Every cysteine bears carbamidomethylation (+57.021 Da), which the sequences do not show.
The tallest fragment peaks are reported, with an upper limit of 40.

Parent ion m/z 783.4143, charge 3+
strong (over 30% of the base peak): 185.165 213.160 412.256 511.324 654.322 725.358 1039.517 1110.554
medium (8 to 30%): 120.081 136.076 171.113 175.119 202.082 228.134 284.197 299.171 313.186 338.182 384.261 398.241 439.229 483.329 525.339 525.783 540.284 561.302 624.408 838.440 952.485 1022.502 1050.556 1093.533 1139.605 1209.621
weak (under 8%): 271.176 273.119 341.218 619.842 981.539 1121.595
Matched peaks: y1 +R 175.119; y2 +Y 338.182; y3 +T 439.229; y5 +NT 654.322; y6 +A 725.358; y7 +I 838.440; y8 +N 952.485; y9 +S 1039.517; y10 +A 1110.554; y11 +V 1209.621; b2 +VL 213.160; b3 +A 284.197; b4 +G 341.218; b5 +A 412.256; b6 +V 511.324; b7 +I 624.408; b11 981.539; b13 +SA 1139.605; y10-NH3 1093.533; b12-H2O 1050.556; b13-H2O 1121.595; a2 185.165; a5 384.261; a6 483.329; int AV 171.113; int SN 202.082; int NI 228.134; int GQS 273.119; int NIA 299.171; int LAGA 313.186; Imm-Y 136.076
Peptide call: VLAGAVIGDGQSAVASNIANTTYR (confident, 99%)
Molecular formula: C100H166N30O35; Calculated mass: 2347.2132 Da; Explained intensity: 86%; Bonds covered: 17 of 23; Protein match: Activating molecule in BECN1-regulated autophagy protein 1 (AMBRA1, Q9C0C7); Location: 838-861; Precursor neutral mass: 2347.221 Da; Order not fixed by the main ion series: V1-L2, G8-Q11, S12-A13, N20-T21

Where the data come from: The sample was prepared from Homo sapiens. Recorded for this sample: strain: HEK293T; medium: DMEM with 10% fetal calf serum and 2 mM glutamine; method: Q Exactive, HCD, label-free. Enzyme: trypsin. Dissociation method: HCD.